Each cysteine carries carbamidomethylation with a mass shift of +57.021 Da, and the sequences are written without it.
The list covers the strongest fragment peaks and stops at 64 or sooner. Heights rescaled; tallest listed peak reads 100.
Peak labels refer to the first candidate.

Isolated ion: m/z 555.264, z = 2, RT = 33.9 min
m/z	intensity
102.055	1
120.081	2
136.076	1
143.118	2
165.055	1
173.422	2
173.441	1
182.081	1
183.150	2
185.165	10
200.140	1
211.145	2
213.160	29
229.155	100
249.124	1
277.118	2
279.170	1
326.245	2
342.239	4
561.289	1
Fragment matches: y5 (561.289), immonium E (102.055), immonium F (120.081)
Best candidate: [Acetyl]-MEFVVEEGK
Estimated probability: 60%
Measured neutral mass: 1108.513 Da

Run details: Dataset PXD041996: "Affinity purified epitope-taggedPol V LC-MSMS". The sample analysed here came from Arabidopsis thaliana. Sample details: strain: T87 cell line; material: cultured cells; genotype: stably expressing 3xFLAG-10xHis-NRPE1 and GFP; extract: anti-FLAG affinity purified Pol V complex; medium: JPL3 medium. Protease: trypsin. Data were collected with HCD fragmentation on Q Exactive.